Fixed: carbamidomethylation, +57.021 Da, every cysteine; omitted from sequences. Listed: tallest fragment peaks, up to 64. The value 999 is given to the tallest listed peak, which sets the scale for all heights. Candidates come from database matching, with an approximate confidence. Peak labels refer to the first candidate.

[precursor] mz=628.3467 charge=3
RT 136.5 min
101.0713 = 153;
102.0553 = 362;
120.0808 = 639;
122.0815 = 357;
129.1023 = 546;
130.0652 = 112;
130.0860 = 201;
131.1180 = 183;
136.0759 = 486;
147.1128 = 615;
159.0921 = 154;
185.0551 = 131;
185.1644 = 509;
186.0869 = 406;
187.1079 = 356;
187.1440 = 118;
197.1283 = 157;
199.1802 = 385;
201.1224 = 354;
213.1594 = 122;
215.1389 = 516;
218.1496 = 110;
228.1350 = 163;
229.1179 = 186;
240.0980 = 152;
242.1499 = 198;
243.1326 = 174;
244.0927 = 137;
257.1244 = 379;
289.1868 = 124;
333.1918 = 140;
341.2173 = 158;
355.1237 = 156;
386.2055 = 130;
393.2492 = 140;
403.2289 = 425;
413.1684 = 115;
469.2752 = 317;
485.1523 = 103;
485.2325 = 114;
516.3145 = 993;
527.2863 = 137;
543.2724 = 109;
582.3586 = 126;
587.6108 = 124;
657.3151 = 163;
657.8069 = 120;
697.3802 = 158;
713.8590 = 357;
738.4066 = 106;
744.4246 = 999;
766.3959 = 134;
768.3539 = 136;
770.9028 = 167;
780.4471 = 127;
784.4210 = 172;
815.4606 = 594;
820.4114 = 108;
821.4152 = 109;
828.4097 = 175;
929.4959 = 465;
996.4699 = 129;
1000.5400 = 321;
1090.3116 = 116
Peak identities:
* 744.4246 = y7
* 516.3145 = y5
* 147.1128 = y1
* 815.4606 = y8
* 129.1023 = y1-H2O
* 185.1644 = a2
* 929.4959 = y9
* 403.2289 = y4
* 186.0869 = int AN
* 257.1244 = int QQ
* 187.1079 = int SV
* 201.1224 = y2-NH3
* 1000.5400 = y10
* 469.2752 = b4
* 130.0860 = y1-NH3
* 242.1499 = int LQ
* 229.1179 = int ID
* 784.4210 = b7
* 228.1350 = int IN
* 341.2173 = b3
* 697.3802 = b6
* 101.0713 = imm Q
* 386.2055 = y4-NH3
* 582.3586 = b5
* 289.1868 = y3
* 213.1594 = b2
* 485.2325 = int QQID
* 218.1496 = y2
Best match: VLQQIDSVANADIINAAK
Assignment confidence: confident, 99%
Chemical formula: C81H139N23O28 | Calculated monoisotopic mass: 1882.0160 Da | Mass error: +1.2 ppm | Bonds covered: 15 of 17 | Protein: Cytochrome b-c1 complex subunit 2, mitochondrial (UQCRC2, P22695) | Location: 412-429 | Order taken from the database: V1-L2, D12-I13

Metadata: Sample origin: Homo sapiens. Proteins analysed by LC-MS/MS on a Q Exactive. Sample details: method: Q Exactive, LC-MS/MS. Fragmented using HCD.